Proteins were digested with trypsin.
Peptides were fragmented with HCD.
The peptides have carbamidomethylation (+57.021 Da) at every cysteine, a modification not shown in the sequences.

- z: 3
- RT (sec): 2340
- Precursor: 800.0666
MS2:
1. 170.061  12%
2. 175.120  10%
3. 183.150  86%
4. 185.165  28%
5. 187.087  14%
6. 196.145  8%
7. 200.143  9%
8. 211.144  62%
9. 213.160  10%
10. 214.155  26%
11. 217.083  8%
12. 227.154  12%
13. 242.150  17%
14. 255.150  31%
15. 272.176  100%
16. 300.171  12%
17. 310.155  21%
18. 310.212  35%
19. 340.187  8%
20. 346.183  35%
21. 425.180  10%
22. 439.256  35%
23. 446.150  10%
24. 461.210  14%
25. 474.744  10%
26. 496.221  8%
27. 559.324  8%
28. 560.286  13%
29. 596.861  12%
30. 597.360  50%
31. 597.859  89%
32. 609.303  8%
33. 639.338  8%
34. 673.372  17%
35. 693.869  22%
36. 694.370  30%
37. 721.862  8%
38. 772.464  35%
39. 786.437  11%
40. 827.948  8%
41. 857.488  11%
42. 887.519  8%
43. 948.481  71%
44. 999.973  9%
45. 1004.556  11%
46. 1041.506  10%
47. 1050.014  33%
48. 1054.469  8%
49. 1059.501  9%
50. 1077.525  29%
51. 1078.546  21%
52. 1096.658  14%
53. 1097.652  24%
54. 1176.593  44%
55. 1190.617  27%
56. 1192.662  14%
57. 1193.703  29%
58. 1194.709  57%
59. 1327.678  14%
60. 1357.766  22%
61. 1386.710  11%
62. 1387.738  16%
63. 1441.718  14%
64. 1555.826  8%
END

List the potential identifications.
WITDNDVLNHGEFALLVDGNR [99%]

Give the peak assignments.
272.176 [a2] | 346.183 [y3] | 1050.014 [y19(2+)] | 1190.617 [y11] | 673.372 [y6] | 1327.678 [y12] | 1441.718 [y13] | 461.210 [y4] | 560.286 [y5] | 300.171 [b2] | 1004.556 [y9] | 857.488 [y8] | 786.437 [y7] | 175.120 [y1] | 446.150 [int. TDND] | 1041.506 [y19-NH3(2+)]

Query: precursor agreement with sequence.
Using the theoretical m/z of 800.0644, one obtains an error of +2.8 ppm.

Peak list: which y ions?
y1, y3, y4, y5, y6, y7, y8, y9, y11, y12, y13 and y19.